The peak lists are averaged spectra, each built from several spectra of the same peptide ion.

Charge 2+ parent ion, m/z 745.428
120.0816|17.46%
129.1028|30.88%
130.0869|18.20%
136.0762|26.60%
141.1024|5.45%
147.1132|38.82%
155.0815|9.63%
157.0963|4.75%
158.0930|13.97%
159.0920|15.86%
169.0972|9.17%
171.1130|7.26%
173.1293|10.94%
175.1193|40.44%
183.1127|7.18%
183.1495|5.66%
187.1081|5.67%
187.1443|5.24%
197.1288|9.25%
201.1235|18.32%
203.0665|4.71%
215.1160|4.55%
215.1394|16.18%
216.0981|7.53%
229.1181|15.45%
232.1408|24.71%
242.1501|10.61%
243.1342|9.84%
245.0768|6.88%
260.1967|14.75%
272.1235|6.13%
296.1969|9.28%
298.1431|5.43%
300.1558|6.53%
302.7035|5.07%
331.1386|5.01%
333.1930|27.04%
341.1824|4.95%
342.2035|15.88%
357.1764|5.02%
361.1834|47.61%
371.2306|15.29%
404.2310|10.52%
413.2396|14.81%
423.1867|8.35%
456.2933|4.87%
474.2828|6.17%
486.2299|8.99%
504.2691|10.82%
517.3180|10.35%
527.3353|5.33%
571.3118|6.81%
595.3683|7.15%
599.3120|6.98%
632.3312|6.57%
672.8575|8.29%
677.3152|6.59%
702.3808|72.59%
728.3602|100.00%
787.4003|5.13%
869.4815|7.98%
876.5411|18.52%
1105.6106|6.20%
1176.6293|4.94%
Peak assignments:
175.1193 → y1
595.3683 → y5
876.5411 → y8
1105.6106 → y10
215.1394 → b2
158.0930 → y1-NH3
197.1288 → b2-H2O
296.1969 → b3-H2O
187.1443 → a2
First choice: LTVADNPAIAHVIR (90%)
Monoisotopic mass: 1488.8413 Da
Explained intensity: 14%
Backbone bonds with an ion: 5 of 13
Residues the ladder does not order: L1-T2, V3-A4, D5-N6, P7-I9, A10-I13

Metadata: organism=Escherichia coli. Ion dissociation was performed by HCD.